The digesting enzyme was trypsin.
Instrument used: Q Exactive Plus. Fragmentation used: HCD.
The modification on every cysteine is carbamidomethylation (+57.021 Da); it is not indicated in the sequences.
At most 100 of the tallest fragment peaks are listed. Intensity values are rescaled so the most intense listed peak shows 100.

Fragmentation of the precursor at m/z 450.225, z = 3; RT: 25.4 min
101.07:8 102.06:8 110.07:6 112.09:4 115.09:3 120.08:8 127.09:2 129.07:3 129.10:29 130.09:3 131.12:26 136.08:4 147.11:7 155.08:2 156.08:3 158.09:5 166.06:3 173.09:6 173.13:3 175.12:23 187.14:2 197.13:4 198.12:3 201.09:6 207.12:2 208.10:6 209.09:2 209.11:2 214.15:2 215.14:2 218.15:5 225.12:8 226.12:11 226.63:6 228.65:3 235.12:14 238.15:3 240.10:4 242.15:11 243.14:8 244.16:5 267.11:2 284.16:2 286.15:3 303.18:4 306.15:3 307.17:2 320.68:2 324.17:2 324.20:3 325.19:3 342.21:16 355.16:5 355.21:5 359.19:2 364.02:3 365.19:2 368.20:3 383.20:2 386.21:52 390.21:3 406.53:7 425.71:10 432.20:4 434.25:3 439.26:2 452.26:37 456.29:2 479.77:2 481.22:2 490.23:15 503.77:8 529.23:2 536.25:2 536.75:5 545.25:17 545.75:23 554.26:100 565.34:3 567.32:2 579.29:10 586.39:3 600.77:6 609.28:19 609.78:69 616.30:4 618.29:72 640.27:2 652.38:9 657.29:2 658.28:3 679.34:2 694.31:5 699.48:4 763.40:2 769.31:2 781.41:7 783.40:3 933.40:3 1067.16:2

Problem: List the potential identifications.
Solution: LQQERDEFQR
Confidence: confident, 99%

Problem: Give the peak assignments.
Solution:
m/z 175.12: y1 +R
m/z 303.18: y2 +Q
m/z 579.29: y4 +EF
m/z 694.31: y5 +D
m/z 425.71: y6^2+ +R
m/z 490.23: y7^2+ +E
m/z 554.26: y8^2+ +Q
m/z 618.29: y9^2+ +Q
m/z 242.15: b2 +LQ
m/z 158.09: y1-NH3
m/z 286.15: y2-NH3
m/z 481.22: y7-H2O^2+
m/z 545.25: y8-H2O^2+
m/z 545.75: y8-NH3^2+
m/z 609.28: y9-H2O^2+
m/z 609.78: y9-NH3^2+
m/z 225.12: b2-NH3
m/z 214.15: a2
m/z 342.21: a3
m/z 529.23: internal-QERD
m/z 101.07: Imm-Q
m/z 102.06: Imm-E
m/z 112.09: Imm-R-NH3
m/z 120.08: Imm-F

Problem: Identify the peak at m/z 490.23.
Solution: You are looking at y7^2+ at m/z 490.23, which corresponds to the last 7 residues (ERDEFQR), charge 2+.

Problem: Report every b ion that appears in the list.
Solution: b2.

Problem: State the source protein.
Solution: Uncharacterized protein (AXG93_3217s1250, A0A176VWC8), residues 117 to 126.

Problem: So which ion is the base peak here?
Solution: m/z 554.26 is due to y8^2+, that is, the last 8 residues (QERDEFQR), charge 2+.